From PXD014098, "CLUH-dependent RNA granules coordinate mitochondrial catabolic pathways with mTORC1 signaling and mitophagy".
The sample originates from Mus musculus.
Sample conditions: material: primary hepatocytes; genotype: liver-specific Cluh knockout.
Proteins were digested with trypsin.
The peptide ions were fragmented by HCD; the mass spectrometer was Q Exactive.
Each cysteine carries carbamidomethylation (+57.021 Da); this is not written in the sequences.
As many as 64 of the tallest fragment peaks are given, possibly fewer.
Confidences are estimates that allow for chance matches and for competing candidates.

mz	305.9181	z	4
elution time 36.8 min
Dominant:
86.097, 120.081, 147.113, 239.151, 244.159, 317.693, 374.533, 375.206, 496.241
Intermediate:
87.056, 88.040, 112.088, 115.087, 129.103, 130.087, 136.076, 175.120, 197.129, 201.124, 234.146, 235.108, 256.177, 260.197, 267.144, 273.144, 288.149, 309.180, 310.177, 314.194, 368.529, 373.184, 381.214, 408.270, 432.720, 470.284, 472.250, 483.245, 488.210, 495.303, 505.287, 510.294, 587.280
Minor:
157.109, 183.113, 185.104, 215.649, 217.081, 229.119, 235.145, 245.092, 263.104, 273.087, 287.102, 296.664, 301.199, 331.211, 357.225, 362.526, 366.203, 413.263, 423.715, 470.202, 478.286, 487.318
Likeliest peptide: VRTDDFGVRR
Confidence in the match: confident
Modifications: none; Chemical formula: C51H85N19O16; Calculated monoisotopic mass: 1219.6422 Da; Precursor mass error: +0.9 ppm; Share of listed intensity explained: 56%; Backbone bonds with an ion: 8 of 9; Source protein: Sarcosine dehydrogenase, mitochondrial (Sardh, Q99LB7); Precursor neutral mass: 1219.643 Da
Matched peaks: 175.120 (y1) | 215.649 (y3++) | 244.159 (y4++) | 317.693 (y5++) | 375.206 (y6++) | 432.720 (y7++) | 483.245 (y8++) | 374.533 (y9+++) | 256.177 (b2) | 357.225 (b3) | 472.250 (b4) | 587.280 (b5) | 157.109 (y1-H2O) | 314.194 (y2-NH3) | 413.263 (y3-NH3) | 470.284 (y4-NH3) | 309.180 (y5-NH3++) | 366.203 (y6-H2O++) | 423.715 (y7-H2O++) | 239.151 (b2-NH3) | 217.081 (int. TD) | 235.108 (int. DF-CO) | 263.104 (int. DF) | 373.184 (int. RTD) | 488.210 (int. RTDD) | 88.040 (D immonium) | 112.088 (R-NH3 immonium) | 120.081 (F immonium)